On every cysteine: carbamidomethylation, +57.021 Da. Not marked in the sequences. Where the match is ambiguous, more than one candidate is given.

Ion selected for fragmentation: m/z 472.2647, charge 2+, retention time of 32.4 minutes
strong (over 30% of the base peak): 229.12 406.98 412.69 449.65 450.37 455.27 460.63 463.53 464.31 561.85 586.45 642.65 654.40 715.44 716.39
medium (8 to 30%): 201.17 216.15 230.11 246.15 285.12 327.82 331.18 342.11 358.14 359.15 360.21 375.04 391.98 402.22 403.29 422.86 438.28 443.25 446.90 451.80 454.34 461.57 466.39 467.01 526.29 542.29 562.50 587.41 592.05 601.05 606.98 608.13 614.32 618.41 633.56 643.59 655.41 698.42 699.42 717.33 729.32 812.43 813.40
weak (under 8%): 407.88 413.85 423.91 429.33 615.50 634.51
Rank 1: VEELARNL [99%]
Formula: C40H70N12O14
Mass error: +1.5 ppm
Intensity explained: 30%
Bonds covered: 6 of 7
Precursor neutral mass: 942.515 Da
Assigned peaks: y2 = 246.15, y3 = 402.22, y5 = 586.45, y6 = 715.44, y7++ = 422.86, b2 = 229.12, b3 = 358.14, b5 = 542.29, b6 = 698.42, b7 = 812.43, a2 = 201.17, prec-H2O++ = 463.53, y5 13C = 587.41, b6 13C = 699.42

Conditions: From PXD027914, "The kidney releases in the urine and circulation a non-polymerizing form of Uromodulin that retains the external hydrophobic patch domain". Sample origin: Homo sapiens. Conditions of this sample: method: Orbitrap Fusion Lumos, chymotrypsin digest, CID. Digested with chymotrypsin. Fragmentation by CID. Expect fragment mass errors of up to 0.5 m/z.